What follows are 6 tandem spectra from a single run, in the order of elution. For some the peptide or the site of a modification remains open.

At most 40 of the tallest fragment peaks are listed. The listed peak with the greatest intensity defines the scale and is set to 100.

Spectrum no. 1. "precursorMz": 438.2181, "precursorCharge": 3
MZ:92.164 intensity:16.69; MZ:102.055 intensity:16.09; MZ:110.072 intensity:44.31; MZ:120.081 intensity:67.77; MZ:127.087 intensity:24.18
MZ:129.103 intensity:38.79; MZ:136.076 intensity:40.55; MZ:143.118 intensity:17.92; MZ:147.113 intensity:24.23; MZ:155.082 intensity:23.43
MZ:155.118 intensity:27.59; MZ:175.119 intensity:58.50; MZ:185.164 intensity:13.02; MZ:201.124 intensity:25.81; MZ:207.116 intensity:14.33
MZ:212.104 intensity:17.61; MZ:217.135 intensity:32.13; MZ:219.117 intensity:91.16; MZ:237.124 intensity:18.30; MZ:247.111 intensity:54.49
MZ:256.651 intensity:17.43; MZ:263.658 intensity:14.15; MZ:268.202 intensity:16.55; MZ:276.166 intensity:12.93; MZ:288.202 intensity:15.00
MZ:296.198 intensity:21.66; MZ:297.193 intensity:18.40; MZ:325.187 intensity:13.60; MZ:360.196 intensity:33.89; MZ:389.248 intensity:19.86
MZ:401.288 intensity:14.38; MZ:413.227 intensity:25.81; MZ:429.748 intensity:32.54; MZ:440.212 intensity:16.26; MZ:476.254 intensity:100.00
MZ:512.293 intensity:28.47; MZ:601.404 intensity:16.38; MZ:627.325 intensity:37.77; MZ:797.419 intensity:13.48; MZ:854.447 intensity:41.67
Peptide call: PFTYDYHTLR [0.50]; alternatively TTC[+57.0215]EFTGDILR [0.05]; alternatively something else [0.45]
The evidence is split between these peptides.
Assigned peaks (best match):
MZ:92.164 intensity:16.69 label:?; MZ:102.055 intensity:16.09 label:?; MZ:110.072 intensity:44.31 label:imm H; MZ:120.081 intensity:67.77 label:imm F; MZ:127.087 intensity:24.18 label:?
MZ:129.103 intensity:38.79 label:?; MZ:136.076 intensity:40.55 label:imm Y; MZ:143.118 intensity:17.92 label:?; MZ:147.113 intensity:24.23 label:?; MZ:155.082 intensity:23.43 label:?
MZ:155.118 intensity:27.59 label:?; MZ:175.119 intensity:58.50 label:y1; MZ:185.164 intensity:13.02 label:?; MZ:201.124 intensity:25.81 label:?; MZ:207.116 intensity:14.33 label:?
MZ:212.104 intensity:17.61 label:?; MZ:217.135 intensity:32.13 label:a2; MZ:219.117 intensity:91.16 label:?; MZ:237.124 intensity:18.30 label:?; MZ:247.111 intensity:54.49 label:?
MZ:256.651 intensity:17.43 label:?; MZ:263.658 intensity:14.15 label:y4^2; MZ:268.202 intensity:16.55 label:?; MZ:276.166 intensity:12.93 label:?; MZ:288.202 intensity:15.00 label:y2
MZ:296.198 intensity:21.66 label:?; MZ:297.193 intensity:18.40 label:?; MZ:325.187 intensity:13.60 label:?; MZ:360.196 intensity:33.89 label:?; MZ:389.248 intensity:19.86 label:y3
MZ:401.288 intensity:14.38 label:?; MZ:413.227 intensity:25.81 label:?; MZ:429.748 intensity:32.54 label:?; MZ:440.212 intensity:16.26 label:?; MZ:476.254 intensity:100.00 label:?
MZ:512.293 intensity:28.47 label:?; MZ:601.404 intensity:16.38 label:?; MZ:627.325 intensity:37.77 label:?; MZ:797.419 intensity:13.48 label:?; MZ:854.447 intensity:41.67 label:?

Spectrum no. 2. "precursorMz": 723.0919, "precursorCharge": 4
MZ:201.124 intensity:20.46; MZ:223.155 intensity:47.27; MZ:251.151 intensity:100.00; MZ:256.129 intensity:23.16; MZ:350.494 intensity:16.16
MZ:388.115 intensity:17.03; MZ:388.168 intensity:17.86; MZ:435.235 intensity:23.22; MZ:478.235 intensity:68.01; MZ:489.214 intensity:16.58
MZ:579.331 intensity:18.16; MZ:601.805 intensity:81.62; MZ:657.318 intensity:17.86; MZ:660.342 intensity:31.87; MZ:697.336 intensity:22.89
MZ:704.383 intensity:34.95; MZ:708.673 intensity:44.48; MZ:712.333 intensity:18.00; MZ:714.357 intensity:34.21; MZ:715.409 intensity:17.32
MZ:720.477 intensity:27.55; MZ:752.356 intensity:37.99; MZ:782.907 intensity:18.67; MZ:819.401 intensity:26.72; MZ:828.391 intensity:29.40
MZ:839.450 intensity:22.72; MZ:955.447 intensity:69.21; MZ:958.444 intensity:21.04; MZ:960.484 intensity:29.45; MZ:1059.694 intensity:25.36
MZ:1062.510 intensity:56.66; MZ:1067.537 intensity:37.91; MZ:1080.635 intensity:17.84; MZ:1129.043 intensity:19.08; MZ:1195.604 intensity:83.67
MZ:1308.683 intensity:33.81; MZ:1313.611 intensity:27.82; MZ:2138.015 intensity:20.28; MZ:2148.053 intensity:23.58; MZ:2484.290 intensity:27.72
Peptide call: VTC[+57.0215]SSVMPLATQHYGEATPTTSHQER as its M+1 isotope [0.60]; alternatively something else [0.40]
Assigned peaks:
MZ:201.124 intensity:20.46 label:b2; MZ:223.155 intensity:47.27 label:?; MZ:251.151 intensity:100.00 label:?; MZ:256.129 intensity:23.16 label:?; MZ:350.494 intensity:16.16 label:?
MZ:388.115 intensity:17.03 label:?; MZ:388.168 intensity:17.86 label:?; MZ:435.235 intensity:23.22 label:?; MZ:478.235 intensity:68.01 label:y8^2; MZ:489.214 intensity:16.58 label:?
MZ:579.331 intensity:18.16 label:?; MZ:601.805 intensity:81.62 label:?; MZ:657.318 intensity:17.86 label:?; MZ:660.342 intensity:31.87 label:?; MZ:697.336 intensity:22.89 label:?
MZ:704.383 intensity:34.95 label:?; MZ:708.673 intensity:44.48 label:y19^3; MZ:712.333 intensity:18.00 label:?; MZ:714.357 intensity:34.21 label:?; MZ:715.409 intensity:17.32 label:?
MZ:720.477 intensity:27.55 label:?; MZ:752.356 intensity:37.99 label:y20^3; MZ:782.907 intensity:18.67 label:?; MZ:819.401 intensity:26.72 label:?; MZ:828.391 intensity:29.40 label:?
MZ:839.450 intensity:22.72 label:?; MZ:955.447 intensity:69.21 label:?; MZ:958.444 intensity:21.04 label:b18-H2O^2; MZ:960.484 intensity:29.45 label:?; MZ:1059.694 intensity:25.36 label:?
MZ:1062.510 intensity:56.66 label:y19^2; MZ:1067.537 intensity:37.91 label:?; MZ:1080.635 intensity:17.84 label:?; MZ:1129.043 intensity:19.08 label:?; MZ:1195.604 intensity:83.67 label:?
MZ:1308.683 intensity:33.81 label:?; MZ:1313.611 intensity:27.82 label:y12; MZ:2138.015 intensity:20.28 label:?; MZ:2148.053 intensity:23.58 label:?; MZ:2484.290 intensity:27.72 label:?

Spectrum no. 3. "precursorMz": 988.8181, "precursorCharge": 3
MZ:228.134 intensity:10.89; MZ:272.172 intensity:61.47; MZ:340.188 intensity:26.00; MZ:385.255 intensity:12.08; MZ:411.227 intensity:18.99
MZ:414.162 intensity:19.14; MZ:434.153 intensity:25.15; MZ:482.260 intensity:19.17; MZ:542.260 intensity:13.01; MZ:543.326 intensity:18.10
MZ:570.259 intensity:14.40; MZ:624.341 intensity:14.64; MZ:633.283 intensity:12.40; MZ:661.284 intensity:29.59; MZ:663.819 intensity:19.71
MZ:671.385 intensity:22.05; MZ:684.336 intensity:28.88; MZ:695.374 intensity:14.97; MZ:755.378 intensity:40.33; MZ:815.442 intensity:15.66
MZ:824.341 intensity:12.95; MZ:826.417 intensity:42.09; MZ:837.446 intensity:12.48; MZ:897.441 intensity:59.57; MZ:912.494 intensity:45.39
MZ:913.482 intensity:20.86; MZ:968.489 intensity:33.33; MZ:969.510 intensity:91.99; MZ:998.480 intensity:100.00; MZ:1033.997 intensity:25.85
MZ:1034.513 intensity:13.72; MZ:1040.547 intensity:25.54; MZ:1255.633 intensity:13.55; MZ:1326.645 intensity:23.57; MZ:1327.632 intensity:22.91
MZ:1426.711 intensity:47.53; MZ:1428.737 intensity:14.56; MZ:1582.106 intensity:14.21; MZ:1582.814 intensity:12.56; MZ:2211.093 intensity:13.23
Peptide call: unknown

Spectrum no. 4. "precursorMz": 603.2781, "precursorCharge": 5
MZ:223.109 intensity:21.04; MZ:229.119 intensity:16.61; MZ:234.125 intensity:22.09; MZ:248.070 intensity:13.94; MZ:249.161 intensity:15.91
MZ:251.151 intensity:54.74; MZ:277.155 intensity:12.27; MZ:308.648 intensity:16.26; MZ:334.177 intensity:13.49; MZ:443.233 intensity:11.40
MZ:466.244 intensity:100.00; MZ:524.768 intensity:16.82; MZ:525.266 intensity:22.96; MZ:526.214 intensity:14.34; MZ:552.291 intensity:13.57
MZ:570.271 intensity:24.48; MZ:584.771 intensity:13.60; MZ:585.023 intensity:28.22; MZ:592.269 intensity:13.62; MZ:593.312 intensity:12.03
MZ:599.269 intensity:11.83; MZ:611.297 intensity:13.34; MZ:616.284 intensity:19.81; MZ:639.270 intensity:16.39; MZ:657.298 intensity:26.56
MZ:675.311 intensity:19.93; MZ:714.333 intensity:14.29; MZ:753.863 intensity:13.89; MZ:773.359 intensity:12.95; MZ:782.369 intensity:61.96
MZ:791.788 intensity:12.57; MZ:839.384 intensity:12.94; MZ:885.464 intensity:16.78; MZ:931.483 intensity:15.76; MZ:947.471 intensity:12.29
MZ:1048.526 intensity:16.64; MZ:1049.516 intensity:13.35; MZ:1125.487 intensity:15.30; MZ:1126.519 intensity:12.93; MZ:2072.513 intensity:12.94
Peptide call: LHSYSSPTFC[+57.0215]DHC[+57.0215]GSLLYGLVHQGM[+15.9949]K as its M+2 isotope [0.55]; alternatively something else [0.45]
Assigned peaks:
MZ:223.109 intensity:21.04 label:?; MZ:229.119 intensity:16.61 label:?; MZ:234.125 intensity:22.09 label:?; MZ:248.070 intensity:13.94 label:?; MZ:249.161 intensity:15.91 label:?
MZ:251.151 intensity:54.74 label:b2; MZ:277.155 intensity:12.27 label:?; MZ:308.648 intensity:16.26 label:y5^2; MZ:334.177 intensity:13.49 label:int. LYG; MZ:443.233 intensity:11.40 label:y8^2
MZ:466.244 intensity:100.00 label:?; MZ:524.768 intensity:16.82 label:y9^2; MZ:525.266 intensity:22.96 label:y9^2 M+1; MZ:526.214 intensity:14.34 label:?; MZ:552.291 intensity:13.57 label:y5-CH4SO
MZ:570.271 intensity:24.48 label:b5-H2O; MZ:584.771 intensity:13.60 label:?; MZ:585.023 intensity:28.22 label:?; MZ:592.269 intensity:13.62 label:?; MZ:593.312 intensity:12.03 label:?
MZ:599.269 intensity:11.83 label:?; MZ:611.297 intensity:13.34 label:?; MZ:616.284 intensity:19.81 label:y5; MZ:639.270 intensity:16.39 label:b11-H2O^2; MZ:657.298 intensity:26.56 label:b6-H2O
MZ:675.311 intensity:19.93 label:b6; MZ:714.333 intensity:14.29 label:?; MZ:753.863 intensity:13.89 label:?; MZ:773.359 intensity:12.95 label:?; MZ:782.369 intensity:61.96 label:?
MZ:791.788 intensity:12.57 label:?; MZ:839.384 intensity:12.94 label:?; MZ:885.464 intensity:16.78 label:y8; MZ:931.483 intensity:15.76 label:?; MZ:947.471 intensity:12.29 label:?
MZ:1048.526 intensity:16.64 label:y9; MZ:1049.516 intensity:13.35 label:?; MZ:1125.487 intensity:15.30 label:?; MZ:1126.519 intensity:12.93 label:?; MZ:2072.513 intensity:12.94 label:?

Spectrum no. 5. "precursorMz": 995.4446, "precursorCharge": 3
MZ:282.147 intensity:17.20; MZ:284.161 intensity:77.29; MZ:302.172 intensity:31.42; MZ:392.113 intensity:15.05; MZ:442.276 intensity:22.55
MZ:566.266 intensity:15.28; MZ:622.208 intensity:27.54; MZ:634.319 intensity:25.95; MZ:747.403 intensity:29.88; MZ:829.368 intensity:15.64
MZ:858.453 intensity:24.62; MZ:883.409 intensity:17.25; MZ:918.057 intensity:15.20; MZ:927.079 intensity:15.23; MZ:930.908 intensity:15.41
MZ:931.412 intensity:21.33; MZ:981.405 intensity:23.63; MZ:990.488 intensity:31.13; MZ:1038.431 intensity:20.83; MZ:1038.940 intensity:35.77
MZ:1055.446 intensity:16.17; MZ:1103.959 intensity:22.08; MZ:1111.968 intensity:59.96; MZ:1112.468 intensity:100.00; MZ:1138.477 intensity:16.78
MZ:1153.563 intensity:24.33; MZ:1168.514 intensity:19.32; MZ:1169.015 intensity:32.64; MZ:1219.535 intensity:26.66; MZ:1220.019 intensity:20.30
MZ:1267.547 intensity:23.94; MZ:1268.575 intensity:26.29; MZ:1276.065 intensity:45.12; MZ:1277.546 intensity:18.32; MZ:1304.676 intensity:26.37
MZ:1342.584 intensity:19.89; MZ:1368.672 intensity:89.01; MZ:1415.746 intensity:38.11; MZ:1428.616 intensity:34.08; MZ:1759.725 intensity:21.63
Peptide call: STLMNTLFN[+0.9840]TTFETEEASHHEEC[+57.0215]VR [0.70]; alternatively STLMNTLFNTTFETEEASHHEEC[+57.0215]VR as its M+1 isotope [0.10]; alternatively something else [0.20]
The 1 Da shift has two readings: isotope or deamidation.
Assigned peaks (best match):
MZ:282.147 intensity:17.20 label:?; MZ:284.161 intensity:77.29 label:b3-H2O; MZ:302.172 intensity:31.42 label:b3; MZ:392.113 intensity:15.05 label:?; MZ:442.276 intensity:22.55 label:?
MZ:566.266 intensity:15.28 label:?; MZ:622.208 intensity:27.54 label:?; MZ:634.319 intensity:25.95 label:?; MZ:747.403 intensity:29.88 label:?; MZ:829.368 intensity:15.64 label:y6
MZ:858.453 intensity:24.62 label:?; MZ:883.409 intensity:17.25 label:?; MZ:918.057 intensity:15.20 label:?; MZ:927.079 intensity:15.23 label:?; MZ:930.908 intensity:15.41 label:y15^2
MZ:931.412 intensity:21.33 label:y15^2 M+1; MZ:981.405 intensity:23.63 label:y16^2; MZ:990.488 intensity:31.13 label:?; MZ:1038.431 intensity:20.83 label:?; MZ:1038.940 intensity:35.77 label:y17^2
MZ:1055.446 intensity:16.17 label:?; MZ:1103.959 intensity:22.08 label:y18-NH3^2; MZ:1111.968 intensity:59.96 label:?; MZ:1112.468 intensity:100.00 label:y18^2; MZ:1138.477 intensity:16.78 label:b20-NH3^2
MZ:1153.563 intensity:24.33 label:?; MZ:1168.514 intensity:19.32 label:?; MZ:1169.015 intensity:32.64 label:y19^2; MZ:1219.535 intensity:26.66 label:y20^2; MZ:1220.019 intensity:20.30 label:?
MZ:1267.547 intensity:23.94 label:b22-NH3^2; MZ:1268.575 intensity:26.29 label:?; MZ:1276.065 intensity:45.12 label:b22^2; MZ:1277.546 intensity:18.32 label:?; MZ:1304.676 intensity:26.37 label:?
MZ:1342.584 intensity:19.89 label:?; MZ:1368.672 intensity:89.01 label:?; MZ:1415.746 intensity:38.11 label:?; MZ:1428.616 intensity:34.08 label:?; MZ:1759.725 intensity:21.63 label:y14

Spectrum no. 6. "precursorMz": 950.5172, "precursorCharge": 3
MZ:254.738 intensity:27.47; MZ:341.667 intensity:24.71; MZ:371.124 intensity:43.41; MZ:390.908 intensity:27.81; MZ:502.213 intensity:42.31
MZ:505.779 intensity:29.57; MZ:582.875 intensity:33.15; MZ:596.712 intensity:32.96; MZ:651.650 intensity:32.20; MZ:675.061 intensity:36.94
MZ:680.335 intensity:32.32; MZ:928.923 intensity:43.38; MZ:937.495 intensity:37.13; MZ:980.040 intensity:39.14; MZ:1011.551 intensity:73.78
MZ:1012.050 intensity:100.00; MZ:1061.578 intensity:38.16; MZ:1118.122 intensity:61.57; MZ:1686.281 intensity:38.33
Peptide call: EDGSIIIVPATQTAIVQ[+0.9840]LLQGEHM[+15.9949]LR [0.20]; alternatively EDGSIIIVPATQTAIVQLLQ[+0.9840]GEHM[+15.9949]LR [0.15]; alternatively EDGSIIIVPATQ[+0.9840]TAIVQLLQGEHM[+15.9949]LR [0.15]; alternatively something else [0.50]
Localization is not certain.
Assigned peaks (best match):
MZ:254.738 intensity:27.47 label:?; MZ:341.667 intensity:24.71 label:?; MZ:371.124 intensity:43.41 label:b4-H2O; MZ:390.908 intensity:27.81 label:?; MZ:502.213 intensity:42.31 label:b5
MZ:505.779 intensity:29.57 label:?; MZ:582.875 intensity:33.15 label:?; MZ:596.712 intensity:32.96 label:?; MZ:651.650 intensity:32.20 label:?; MZ:675.061 intensity:36.94 label:?
MZ:680.335 intensity:32.32 label:?; MZ:928.923 intensity:43.38 label:?; MZ:937.495 intensity:37.13 label:?; MZ:980.040 intensity:39.14 label:y18-CH4SO^2; MZ:1011.551 intensity:73.78 label:?
MZ:1012.050 intensity:100.00 label:y18^2; MZ:1061.578 intensity:38.16 label:y19^2; MZ:1118.122 intensity:61.57 label:y20^2; MZ:1686.281 intensity:38.33 label:?

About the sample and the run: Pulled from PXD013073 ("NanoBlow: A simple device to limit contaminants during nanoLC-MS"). The biological material was derived from Mus musculus. Sample conditions: material: brain tryptic digest; dose: 100 ng peptide injected. enzyme=trypsin. Instrument and fragmentation method: Q Exactive, HCD.